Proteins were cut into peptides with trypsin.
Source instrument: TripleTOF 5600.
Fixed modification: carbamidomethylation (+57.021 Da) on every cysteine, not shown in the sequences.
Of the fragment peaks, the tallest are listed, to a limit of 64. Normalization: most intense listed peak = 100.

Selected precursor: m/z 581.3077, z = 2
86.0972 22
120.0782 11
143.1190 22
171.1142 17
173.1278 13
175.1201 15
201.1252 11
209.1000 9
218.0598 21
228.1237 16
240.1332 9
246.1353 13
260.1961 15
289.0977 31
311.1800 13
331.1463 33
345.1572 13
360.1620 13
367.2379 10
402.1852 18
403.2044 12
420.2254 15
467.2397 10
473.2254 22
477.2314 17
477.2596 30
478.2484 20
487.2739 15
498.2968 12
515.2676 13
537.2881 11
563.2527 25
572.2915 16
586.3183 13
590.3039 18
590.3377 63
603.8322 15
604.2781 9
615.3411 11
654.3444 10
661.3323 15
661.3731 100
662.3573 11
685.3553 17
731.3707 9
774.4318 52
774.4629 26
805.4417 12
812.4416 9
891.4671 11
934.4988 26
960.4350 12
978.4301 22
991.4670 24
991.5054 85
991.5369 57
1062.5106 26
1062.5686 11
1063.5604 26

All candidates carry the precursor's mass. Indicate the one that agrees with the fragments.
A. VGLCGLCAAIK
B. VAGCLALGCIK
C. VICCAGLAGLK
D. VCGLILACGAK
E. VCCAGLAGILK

Selected: B, VAGCLALGCIK. b and y ions matched: 1 for A, 9 for B, 1 for C, 0 for D and 1 for E.

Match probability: 99%
Assigned peaks: {"661.3731": "y6", "991.5054": "y9", "590.3377": "y5", "331.1463": "int GCL", "289.0977": "int AGC", "477.2596": "y4", "934.4988": "y8", "774.4629": "y7", "86.0972": "imm. L/I", "143.1190": "a2", "402.1852": "int AGCL", "171.1142": "b2", "572.2915": "b6", "260.1961": "y2", "420.2254": "y3", "403.2044": "y3-NH3", "1062.5686": "y10"}